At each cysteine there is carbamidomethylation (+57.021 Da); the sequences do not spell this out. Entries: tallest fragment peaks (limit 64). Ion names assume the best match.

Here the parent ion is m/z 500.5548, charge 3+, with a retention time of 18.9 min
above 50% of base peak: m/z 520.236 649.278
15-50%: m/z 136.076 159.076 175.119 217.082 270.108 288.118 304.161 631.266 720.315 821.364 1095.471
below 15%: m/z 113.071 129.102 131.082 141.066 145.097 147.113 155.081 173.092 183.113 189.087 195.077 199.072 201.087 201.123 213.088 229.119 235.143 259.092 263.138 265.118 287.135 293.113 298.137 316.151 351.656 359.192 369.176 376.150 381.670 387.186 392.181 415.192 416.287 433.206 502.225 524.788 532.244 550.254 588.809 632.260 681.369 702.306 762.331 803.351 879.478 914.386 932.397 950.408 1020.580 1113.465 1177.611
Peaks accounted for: y(4) at 520.236; y(5) at 649.278; y(6) at 720.315; imm Y at 136.076; y(2) at 304.161; y(7) at 821.364; y(5)-H2O at 631.266; y(1) at 175.119; b(3) at 288.118; b(3)-H2O at 270.108; int(SE) at 217.082; b(2) at 159.076; a(2) at 131.082; int(TA) at 173.092; b(4) at 387.186; int(YE) at 293.113; y(8)-H2O at 932.397; y(3) at 433.206; int(SEV) at 316.151; y(9) at 1113.465; y(8) at 950.408; int(TA-CO) at 145.097; int(EV-CO) at 201.123; int(VY-CO) at 235.143; int(SE-H2O) at 199.072; int(AE) at 201.087; b(2)-H2O at 141.066; int(EV) at 229.119; int(VY) at 263.138; int(YE-CO) at 265.118; a(4) at 359.192; y(7)-H2O at 803.351; int(SEV-H2O) at 298.137; int(EE) at 259.092; y(2)-NH3 at 287.135; b(5)-H2O at 532.244; int(SE-CO) at 189.087; y(6)-H2O at 702.306; b(5) at 550.254; b(7)-H2O at 762.331; b(4)-H2O at 369.176; y(6)-H2O^2 at 351.656; int(EVY) at 392.181; int(TA-H2O) at 155.081; y(3)-H2O at 415.192; y(4)-H2O at 502.225
Likeliest peptide: ASEVYETAESEER
Conf.: secure, 99%
Close rivals: none
Modified residues: none
Chemical formula: C61H94N16O28
Calculated mass: 1498.6423 Da
Precursor mass error: +0.1 ppm
Explained intensity: 86%
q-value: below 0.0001
Source protein: 3-hydroxyisobutyrate dehydrogenase (SMACR_04681, A0A8S8ZUH6)
Taxon: Sordaria macrospora
Measured neutral mass: 1498.643 Da
Order not shown by the fragments: A1-S2

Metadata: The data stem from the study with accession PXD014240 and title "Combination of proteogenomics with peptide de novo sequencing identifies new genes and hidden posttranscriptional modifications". The sample was prepared from Sordaria macrospora. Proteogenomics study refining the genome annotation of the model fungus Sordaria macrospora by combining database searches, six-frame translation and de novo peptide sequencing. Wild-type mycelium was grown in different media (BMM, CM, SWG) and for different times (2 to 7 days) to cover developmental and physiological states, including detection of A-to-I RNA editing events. Sample conditions: strain: R19027 (wild type); genotype: wild type; genome: PRJNA391581; material: mycelium; time: 7 days; medium: BMM liquid medium; method: trypsin digestion, pH 8. Proteolysis: trypsin.